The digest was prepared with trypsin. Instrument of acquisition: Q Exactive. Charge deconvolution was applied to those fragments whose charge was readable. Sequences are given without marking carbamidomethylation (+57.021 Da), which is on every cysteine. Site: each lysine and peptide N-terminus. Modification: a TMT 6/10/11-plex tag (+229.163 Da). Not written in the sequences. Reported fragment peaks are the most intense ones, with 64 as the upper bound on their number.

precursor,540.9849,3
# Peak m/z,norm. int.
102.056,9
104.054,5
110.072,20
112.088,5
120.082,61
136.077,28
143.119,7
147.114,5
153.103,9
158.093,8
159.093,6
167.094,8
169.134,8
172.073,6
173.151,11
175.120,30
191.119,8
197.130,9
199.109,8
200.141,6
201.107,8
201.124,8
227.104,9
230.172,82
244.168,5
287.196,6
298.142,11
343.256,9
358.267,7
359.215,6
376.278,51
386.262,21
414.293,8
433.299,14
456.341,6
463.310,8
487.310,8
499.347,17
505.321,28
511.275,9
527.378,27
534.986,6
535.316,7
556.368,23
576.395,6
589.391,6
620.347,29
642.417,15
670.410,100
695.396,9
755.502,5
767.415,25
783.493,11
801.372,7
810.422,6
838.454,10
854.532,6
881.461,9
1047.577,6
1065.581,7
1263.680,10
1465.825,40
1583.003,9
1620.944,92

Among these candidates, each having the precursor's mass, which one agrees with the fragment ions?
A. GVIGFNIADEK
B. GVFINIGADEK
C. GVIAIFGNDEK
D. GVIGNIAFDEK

D
Series b and y, matched ions: 8 for A, 5 for B, 6 for C and 13 for D.

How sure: high, 99%
Annotated peaks:
* 376.278 = y1
* 505.321 = y2
* 620.347 = y3
* 767.415 = y4
* 838.454 = y5
* 1065.581 = y7
* 287.196 = b1
* 386.262 = b2
* 499.347 = b3
* 556.368 = b4
* 670.410 = b5
* 783.493 = b6
* 854.532 = b7
* 487.310 = y2-H2O
* 1047.577 = y7-H2O
* 358.267 = a2
* 642.417 = a5
* 755.502 = a6
* 534.986 = precursor-H2O+++
* 1620.944 = precursor
* 172.073 = int(GN)
* 102.056 = immonium E
* 120.082 = immonium F
* 230.172 = tag ion
* 535.316 = precursor-H2O+++ 13C